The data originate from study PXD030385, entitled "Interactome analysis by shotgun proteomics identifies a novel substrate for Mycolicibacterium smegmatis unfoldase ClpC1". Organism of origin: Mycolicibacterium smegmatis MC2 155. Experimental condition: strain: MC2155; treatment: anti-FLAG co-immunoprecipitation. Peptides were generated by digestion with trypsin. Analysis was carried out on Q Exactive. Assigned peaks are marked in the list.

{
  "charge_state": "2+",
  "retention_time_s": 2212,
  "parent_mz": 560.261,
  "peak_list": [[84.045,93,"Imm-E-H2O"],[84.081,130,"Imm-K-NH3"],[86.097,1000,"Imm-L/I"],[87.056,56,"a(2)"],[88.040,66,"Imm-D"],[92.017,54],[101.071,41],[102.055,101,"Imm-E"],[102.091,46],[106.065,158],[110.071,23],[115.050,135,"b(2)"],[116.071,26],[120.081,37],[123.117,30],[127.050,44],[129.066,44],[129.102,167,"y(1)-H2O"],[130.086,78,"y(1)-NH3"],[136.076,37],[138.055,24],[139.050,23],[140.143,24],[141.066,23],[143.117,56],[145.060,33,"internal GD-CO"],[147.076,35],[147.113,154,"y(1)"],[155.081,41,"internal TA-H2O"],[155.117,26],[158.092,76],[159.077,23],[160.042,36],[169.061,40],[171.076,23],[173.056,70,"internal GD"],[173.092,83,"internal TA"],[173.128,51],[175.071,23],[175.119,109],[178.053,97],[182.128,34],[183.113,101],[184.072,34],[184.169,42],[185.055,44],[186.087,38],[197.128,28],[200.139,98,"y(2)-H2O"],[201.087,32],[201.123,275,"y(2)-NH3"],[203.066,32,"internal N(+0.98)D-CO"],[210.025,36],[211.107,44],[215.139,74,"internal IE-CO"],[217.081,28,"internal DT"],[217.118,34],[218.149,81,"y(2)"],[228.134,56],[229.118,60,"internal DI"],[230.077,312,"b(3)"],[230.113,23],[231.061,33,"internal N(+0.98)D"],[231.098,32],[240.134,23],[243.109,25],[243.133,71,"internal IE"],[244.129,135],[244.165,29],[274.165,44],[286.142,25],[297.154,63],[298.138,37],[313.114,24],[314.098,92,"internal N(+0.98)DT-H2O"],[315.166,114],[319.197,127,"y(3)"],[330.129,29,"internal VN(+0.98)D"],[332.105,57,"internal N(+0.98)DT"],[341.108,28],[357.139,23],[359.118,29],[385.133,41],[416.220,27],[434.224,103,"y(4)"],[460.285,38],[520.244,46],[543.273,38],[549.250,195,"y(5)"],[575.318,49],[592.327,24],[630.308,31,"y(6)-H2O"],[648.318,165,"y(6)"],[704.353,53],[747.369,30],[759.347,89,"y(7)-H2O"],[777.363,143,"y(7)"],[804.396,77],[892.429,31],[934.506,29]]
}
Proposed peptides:
- GGDIEVN(+0.98)DTAK 0.99
Share of listed intensity explained: 60%; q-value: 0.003; Protein: Beta-Ig-H3/fasciclin (MSMEI_5061, I7FJJ8); Position in protein: 169-179; Neutral mass: 1118.507 Da